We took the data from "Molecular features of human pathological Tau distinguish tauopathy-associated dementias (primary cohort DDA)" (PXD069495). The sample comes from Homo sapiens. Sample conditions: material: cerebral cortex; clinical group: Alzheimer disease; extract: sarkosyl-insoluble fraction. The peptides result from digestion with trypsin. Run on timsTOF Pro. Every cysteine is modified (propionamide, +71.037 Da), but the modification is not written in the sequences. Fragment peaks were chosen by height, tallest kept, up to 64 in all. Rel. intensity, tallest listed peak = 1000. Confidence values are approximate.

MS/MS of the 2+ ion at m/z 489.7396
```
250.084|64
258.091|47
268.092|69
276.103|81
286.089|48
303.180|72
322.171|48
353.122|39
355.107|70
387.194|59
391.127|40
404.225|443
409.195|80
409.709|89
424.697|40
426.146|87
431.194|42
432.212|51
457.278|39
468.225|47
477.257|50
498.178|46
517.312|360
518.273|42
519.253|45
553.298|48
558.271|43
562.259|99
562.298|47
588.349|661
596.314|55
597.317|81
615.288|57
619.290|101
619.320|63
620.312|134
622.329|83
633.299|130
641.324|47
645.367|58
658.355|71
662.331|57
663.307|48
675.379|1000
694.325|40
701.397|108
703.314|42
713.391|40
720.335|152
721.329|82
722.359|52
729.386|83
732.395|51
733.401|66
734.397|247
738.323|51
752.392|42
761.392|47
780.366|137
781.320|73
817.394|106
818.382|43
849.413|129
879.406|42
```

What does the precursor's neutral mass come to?
That works out to 977.465 Da: (m/z − 1.00728) × 2.

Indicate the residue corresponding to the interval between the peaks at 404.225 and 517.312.
They sit 113.087 apart, and that matches leucine or isoleucine (L/I) (residue mass 113.084).

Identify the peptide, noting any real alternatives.
ECSALTQR
Reliability: 99%

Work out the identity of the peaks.
276.103: a2
286.089: b2-H2O
303.180: y2
387.194: y3-NH3
391.127: b3
404.225: y3
517.312: y4
588.349: y5
658.355: y6-NH3
675.379: y6
849.413: y7

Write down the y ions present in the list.
y2, y3, y4, y5, y6 and y7.

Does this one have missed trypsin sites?
None were missed.

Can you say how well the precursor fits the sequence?
Since the calculated m/z is 489.7373, the error works out to +4.7 ppm.